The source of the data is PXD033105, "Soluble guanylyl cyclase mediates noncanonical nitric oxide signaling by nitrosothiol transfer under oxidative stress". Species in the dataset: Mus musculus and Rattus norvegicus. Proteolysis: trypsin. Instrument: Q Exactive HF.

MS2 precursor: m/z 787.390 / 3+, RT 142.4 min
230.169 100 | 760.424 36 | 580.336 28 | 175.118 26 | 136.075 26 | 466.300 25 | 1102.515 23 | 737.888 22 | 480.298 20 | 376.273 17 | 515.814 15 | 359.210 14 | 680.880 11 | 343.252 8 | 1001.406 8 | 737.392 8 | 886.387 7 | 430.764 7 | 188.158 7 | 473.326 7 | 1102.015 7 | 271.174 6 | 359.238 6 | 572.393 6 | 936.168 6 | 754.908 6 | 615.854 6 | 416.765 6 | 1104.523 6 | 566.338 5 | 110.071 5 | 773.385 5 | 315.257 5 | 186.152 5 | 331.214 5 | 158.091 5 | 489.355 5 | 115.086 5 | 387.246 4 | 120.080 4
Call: [+229.1629]-EK[+229.1629]GSVAEAEDC[+45.9877]YNTALR (prob. 99%)
PTMs: a TMT 6/10/11-plex tag on the N-terminus, a TMT 6/10/11-plex tag on K2 and methylthio (MMTS) blocking on C11
Formula: C93[13C]8H164N24[15N]2O34S2
Matched intensity: 60%
Explained peaks: 175.118 -> y1, 359.238 -> y3, 737.392 -> y6, 886.387 -> y7, 1001.406 -> y8, 359.210 -> b1, 387.246 -> b3 2+, 430.764 -> b4 2+, 480.298 -> b5 2+, 515.814 -> b6 2+, 580.336 -> b7 2+, 615.854 -> b8 2+, 737.888 -> b10 2+, 158.091 -> y1-NH3, 271.174 -> y2-NH3, 331.214 -> a1, 136.075 -> imm(Y), 230.169 -> tag ion